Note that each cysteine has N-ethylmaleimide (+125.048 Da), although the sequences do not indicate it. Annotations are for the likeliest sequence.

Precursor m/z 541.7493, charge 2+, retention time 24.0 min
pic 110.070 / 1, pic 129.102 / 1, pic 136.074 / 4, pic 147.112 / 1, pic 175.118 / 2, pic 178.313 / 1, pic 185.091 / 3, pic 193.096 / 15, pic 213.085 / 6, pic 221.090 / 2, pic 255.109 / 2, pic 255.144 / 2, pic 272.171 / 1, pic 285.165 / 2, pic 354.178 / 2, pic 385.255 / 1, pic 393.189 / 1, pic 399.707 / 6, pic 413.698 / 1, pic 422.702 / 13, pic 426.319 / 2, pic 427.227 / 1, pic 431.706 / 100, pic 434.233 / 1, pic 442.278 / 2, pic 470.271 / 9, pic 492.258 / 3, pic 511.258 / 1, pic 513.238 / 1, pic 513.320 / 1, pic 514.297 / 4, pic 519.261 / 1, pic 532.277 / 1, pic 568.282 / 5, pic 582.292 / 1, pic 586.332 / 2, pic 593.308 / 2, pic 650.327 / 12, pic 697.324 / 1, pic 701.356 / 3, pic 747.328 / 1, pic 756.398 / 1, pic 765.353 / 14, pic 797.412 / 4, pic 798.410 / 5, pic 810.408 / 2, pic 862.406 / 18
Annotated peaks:
ion	m/z
imm Y	136.074
y1	175.118
PD-CO internal	185.091
a2	193.096
PD internal	213.085
b2	221.090
y3	393.189
y8-CH4SO 2+	399.707
y8-H2O 2+	422.702
y8 2+	431.706
y4	492.258
y9 2+	513.238
y6-CH4SO	586.332
y5	593.308
y6	650.327
y7-CH4SO	701.356
y7	765.353
y8-CH4SO	798.410
y8	862.406
Ranking:
1. GYPDGTVM[Oxidation]AR (high, 99%)
PTMs: oxidation on M8
Chemical formula: C45H71N13O16S
Theoretical neutral mass: 1081.4862 Da
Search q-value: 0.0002
Observed mass: 1081.484 Da
Specificity: one end was not made by the enzyme
Stretches of unproven order: M8-A9

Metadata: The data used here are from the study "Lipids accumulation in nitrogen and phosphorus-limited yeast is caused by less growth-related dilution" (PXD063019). The study's record names Yarrowia lipolytica and Rhodotorula toruloides. Sample details: strain: IFO0880; material: cells; method: label-free data-dependent acquisition, Orbitrap Fusion Lumos. Protease used: trypsin. Fragmentation by HCD.